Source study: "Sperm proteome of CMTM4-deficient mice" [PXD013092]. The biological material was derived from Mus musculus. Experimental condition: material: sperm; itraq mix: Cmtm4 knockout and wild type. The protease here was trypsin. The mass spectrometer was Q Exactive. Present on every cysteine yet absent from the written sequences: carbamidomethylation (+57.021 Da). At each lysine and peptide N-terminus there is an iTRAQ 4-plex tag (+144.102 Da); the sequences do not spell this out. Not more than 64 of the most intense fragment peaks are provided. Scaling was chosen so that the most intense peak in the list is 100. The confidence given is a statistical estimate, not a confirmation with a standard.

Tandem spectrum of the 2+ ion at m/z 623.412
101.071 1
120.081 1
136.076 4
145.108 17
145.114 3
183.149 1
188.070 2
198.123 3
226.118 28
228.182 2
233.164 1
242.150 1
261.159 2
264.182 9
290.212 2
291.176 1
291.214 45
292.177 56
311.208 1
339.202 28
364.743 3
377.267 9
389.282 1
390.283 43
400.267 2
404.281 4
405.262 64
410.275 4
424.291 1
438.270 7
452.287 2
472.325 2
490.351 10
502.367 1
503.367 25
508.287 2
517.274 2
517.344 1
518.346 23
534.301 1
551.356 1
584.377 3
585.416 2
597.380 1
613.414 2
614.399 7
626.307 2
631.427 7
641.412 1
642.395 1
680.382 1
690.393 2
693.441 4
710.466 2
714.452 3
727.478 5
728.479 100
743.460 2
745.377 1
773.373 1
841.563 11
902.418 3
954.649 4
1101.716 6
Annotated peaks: 101.071 = Q immonium, 120.081 = F immonium, 145.108 = cleaved tag, 198.123 = int. PQ-CO, 226.118 = int. PQ, 242.150 = int. QI, 264.182 = a1, 291.214 = y1, 292.177 = b1, 339.202 = int. IPQ, 364.743 = y5++, 377.267 = a2, 390.283 = y2, 405.262 = b2, 438.270 = int. PQIV, 452.287 = int. IIPQ, 490.351 = a3, 503.367 = y3, 518.346 = b3, 613.414 = y4-H2O, 631.427 = y4, 728.479 = y5, 743.460 = b5, 841.563 = y6, 954.649 = y7
Putative peptide: FIIPQIVK, near certain, 99%
Modified residues: only the fixed ones | Elemental formula: C56[13C]6H104N12[15N]2O12 | Share of listed intensity explained: 85% | Protein: L-lactate dehydrogenase B chain (Ldhb, P16125) | Protein positions: 120-127 | Residues the ladder does not order: none